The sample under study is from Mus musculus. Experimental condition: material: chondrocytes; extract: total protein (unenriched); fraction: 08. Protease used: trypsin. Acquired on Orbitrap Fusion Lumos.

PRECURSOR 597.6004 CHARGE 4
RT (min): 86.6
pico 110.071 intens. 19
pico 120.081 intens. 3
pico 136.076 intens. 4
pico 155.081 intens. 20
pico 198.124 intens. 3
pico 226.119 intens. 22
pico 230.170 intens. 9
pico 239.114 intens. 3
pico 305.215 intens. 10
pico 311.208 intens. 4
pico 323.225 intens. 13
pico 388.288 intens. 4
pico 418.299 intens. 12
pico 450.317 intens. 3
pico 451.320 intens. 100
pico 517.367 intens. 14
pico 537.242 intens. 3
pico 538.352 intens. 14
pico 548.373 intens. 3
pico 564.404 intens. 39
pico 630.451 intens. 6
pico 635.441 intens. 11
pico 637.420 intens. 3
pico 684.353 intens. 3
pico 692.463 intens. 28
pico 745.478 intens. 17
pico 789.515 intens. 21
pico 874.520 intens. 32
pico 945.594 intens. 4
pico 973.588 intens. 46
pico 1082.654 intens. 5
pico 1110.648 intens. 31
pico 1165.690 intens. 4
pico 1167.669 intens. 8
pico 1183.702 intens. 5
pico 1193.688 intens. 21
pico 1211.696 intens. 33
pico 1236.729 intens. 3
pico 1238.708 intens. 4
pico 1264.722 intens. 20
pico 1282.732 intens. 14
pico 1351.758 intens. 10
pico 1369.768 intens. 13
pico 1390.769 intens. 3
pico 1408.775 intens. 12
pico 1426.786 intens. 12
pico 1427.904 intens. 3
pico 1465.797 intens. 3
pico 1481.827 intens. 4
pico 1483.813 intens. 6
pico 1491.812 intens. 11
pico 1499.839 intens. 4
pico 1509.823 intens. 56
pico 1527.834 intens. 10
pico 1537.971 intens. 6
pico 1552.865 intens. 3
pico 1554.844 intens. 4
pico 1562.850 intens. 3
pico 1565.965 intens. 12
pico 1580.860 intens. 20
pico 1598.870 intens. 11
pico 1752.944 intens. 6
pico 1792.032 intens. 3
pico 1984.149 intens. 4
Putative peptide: [TMTpro]-LVLDEVHTASGTAPGALK[TMTpro]
Est. probability: 0.99
Elemental formula: C94[13C]14H181N23[15N]4O32 | Monoisotopic mass: 2386.3717 Da | Mass error: +0.3 ppm | Bonds covered: 17 of 17 | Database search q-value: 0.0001 | From protein: FAT atypical cadherin 1 (Fat1, A0A1L1SQU7) | Organism: Mus musculus | Residues whose order the peaks leave open: none
Identified fragments:
pico 110.071 intens. 19 H immonium
pico 120.081 intens. 3 n/a
pico 136.076 intens. 4 n/a
pico 155.081 intens. 20 internal PG
pico 198.124 intens. 3 n/a
pico 226.119 intens. 22 internal APG
pico 230.170 intens. 9 n/a
pico 239.114 intens. 3 internal HT
pico 305.215 intens. 10 cleaved tag
pico 311.208 intens. 4 n/a
pico 323.225 intens. 13 n/a
pico 388.288 intens. 4 n/a
pico 418.299 intens. 12 b1
pico 450.317 intens. 3 n/a
pico 451.320 intens. 100 y1
pico 517.367 intens. 14 b2
pico 537.242 intens. 3 n/a
pico 538.352 intens. 14 n/a
pico 548.373 intens. 3 n/a
pico 564.404 intens. 39 y2
pico 630.451 intens. 6 b3
pico 635.441 intens. 11 y3
pico 637.420 intens. 3 n/a
pico 684.353 intens. 3 n/a
pico 692.463 intens. 28 y4
pico 745.478 intens. 17 b4
pico 789.515 intens. 21 y5
pico 874.520 intens. 32 b5
pico 945.594 intens. 4 a6
pico 973.588 intens. 46 b6
pico 1082.654 intens. 5 a7
pico 1110.648 intens. 31 b7
pico 1165.690 intens. 4 n/a
pico 1167.669 intens. 8 n/a
pico 1183.702 intens. 5 a8
pico 1193.688 intens. 21 b8-H2O
pico 1211.696 intens. 33 b8
pico 1236.729 intens. 3 n/a
pico 1238.708 intens. 4 n/a
pico 1264.722 intens. 20 b9-H2O
pico 1282.732 intens. 14 b9
pico 1351.758 intens. 10 b10-H2O
pico 1369.768 intens. 13 b10
pico 1390.769 intens. 3 n/a
pico 1408.775 intens. 12 b11-H2O
pico 1426.786 intens. 12 b11
pico 1427.904 intens. 3 n/a
pico 1465.797 intens. 3 n/a
pico 1481.827 intens. 4 n/a
pico 1483.813 intens. 6 n/a
pico 1491.812 intens. 11 n/a
pico 1499.839 intens. 4 a12
pico 1509.823 intens. 56 b12-H2O
pico 1527.834 intens. 10 b12
pico 1537.971 intens. 6 n/a
pico 1552.865 intens. 3 n/a
pico 1554.844 intens. 4 n/a
pico 1562.850 intens. 3 n/a
pico 1565.965 intens. 12 n/a
pico 1580.860 intens. 20 b13-H2O
pico 1598.870 intens. 11 b13
pico 1752.944 intens. 6 b15
pico 1792.032 intens. 3 n/a
pico 1984.149 intens. 4 n/a